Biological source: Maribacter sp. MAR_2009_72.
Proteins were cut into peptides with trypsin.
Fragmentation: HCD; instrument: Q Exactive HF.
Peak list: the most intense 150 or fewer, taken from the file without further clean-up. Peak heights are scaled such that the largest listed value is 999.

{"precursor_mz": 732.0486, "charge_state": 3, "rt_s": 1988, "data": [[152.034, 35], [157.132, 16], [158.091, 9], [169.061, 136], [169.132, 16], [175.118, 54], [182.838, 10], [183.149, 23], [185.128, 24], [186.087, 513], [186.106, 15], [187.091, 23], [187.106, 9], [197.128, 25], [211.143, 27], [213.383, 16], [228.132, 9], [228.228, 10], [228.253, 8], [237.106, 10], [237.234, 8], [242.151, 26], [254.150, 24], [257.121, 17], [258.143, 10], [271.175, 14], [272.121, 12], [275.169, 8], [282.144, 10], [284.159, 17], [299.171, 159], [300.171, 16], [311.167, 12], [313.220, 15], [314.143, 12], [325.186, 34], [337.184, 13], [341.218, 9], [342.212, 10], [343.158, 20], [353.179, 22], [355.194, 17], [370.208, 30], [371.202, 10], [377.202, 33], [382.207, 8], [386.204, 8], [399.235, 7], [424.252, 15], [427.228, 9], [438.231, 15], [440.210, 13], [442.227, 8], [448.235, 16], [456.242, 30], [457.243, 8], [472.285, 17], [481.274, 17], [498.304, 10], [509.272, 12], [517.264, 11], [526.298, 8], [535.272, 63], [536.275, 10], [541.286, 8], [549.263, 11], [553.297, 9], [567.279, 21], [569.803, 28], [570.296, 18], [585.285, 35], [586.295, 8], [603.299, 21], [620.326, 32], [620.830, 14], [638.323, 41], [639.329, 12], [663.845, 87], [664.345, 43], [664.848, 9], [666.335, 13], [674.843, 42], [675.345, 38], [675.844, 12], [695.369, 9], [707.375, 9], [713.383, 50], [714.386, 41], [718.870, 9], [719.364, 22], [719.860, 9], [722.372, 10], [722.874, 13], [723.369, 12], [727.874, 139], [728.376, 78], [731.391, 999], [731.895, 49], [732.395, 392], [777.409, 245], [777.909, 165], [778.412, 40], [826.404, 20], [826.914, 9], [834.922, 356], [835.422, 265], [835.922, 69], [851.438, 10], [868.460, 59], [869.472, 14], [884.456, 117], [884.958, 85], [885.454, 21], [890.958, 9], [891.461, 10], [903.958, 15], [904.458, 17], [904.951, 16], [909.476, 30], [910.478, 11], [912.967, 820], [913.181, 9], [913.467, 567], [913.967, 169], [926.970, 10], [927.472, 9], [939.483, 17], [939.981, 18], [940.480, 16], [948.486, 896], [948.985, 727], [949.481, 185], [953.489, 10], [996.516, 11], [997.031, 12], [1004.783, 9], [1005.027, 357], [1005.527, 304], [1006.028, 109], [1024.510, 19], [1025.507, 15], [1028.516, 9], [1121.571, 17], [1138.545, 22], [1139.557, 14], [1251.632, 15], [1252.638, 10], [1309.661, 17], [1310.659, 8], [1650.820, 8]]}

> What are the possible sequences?
GQIAGVDVQSTGGRPGQNPTVR
Probability: 0.99

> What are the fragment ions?
948.486 -> y19++ | 912.967 -> y18++ | 948.985 -> y19++ iso1 | 913.467 -> y18++ iso1 | 186.087 -> b2+ | 1005.027 -> y20++ | 834.922 -> y16++ | 1005.527 -> y20++ iso1 | 835.422 -> y16++ iso1 | 777.409 -> y15++ | 949.481 -> y19++ iso2 | 913.967 -> y18++ iso2 | 777.909 -> y15++ iso1 | 299.171 -> b3+ | 727.874 -> y14++ | 169.061 -> b2-NH3+ | 884.456 -> y17++ | 1006.028 -> y20++ iso2 | 663.845 -> b14++ | 884.958 -> y17++ iso1 | 728.376 -> y14++ iso1 | 835.922 -> y16++ iso2 | 175.118 -> y1+ | 664.345 -> b14++ iso1 | 778.412 -> y15++ iso2 | 377.202 -> y7-H2O++ | 620.326 -> y12++ | 370.208 -> b4+ | 569.803 -> y11++ | 242.151 -> int QI | 185.128 -> int IA | 187.091 -> b2+ iso1 | 719.364 -> y14-NH3++ | 353.179 -> b4-NH3+ | 885.454 -> y17++ iso2 | 343.158 -> int DVQ | 826.404 -> y16-NH3++ | 939.981 -> y19-H2O++ iso1 | 904.458 -> y18-H2O++ iso1 | 472.285 -> y4+ | 939.483 -> y19-H2O++ | 1121.571 -> y11-NH3+ | 157.132 -> int IA-CO | 300.171 -> b3+ iso1 | 940.480 -> y19-H2O++ iso2 | 903.958 -> y18-H2O++ | 271.175 -> a3+ | 620.830 -> y12++ iso1 | 509.272 -> b6-NH3+ | 272.121 -> int GVD | 996.516 -> y20-NH3++ | 282.144 -> b3-NH3+ | 342.212 -> a4+ | 498.304 -> a6+ | 719.860 -> y14-NH3++ iso1 | 664.848 -> b14++ iso2 | 427.228 -> b5+ | 718.870 -> y14-H2O++ | 158.091 -> a2+ | 341.218 -> int IAGV | 228.132 -> y4-NH3++ | 526.298 -> b6+ | 442.227 -> int VDVQ | 1650.820 -> y16-H2O+ | 386.204 -> y7++ | 399.235 -> a5+

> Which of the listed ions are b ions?
b2, b3, b4, b5, b6 and b14.

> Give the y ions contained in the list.
y1, y4, y7, y11, y12, y14, y15, y16, y17, y18, y19 and y20.

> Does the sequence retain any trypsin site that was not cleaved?
Zero missed sites.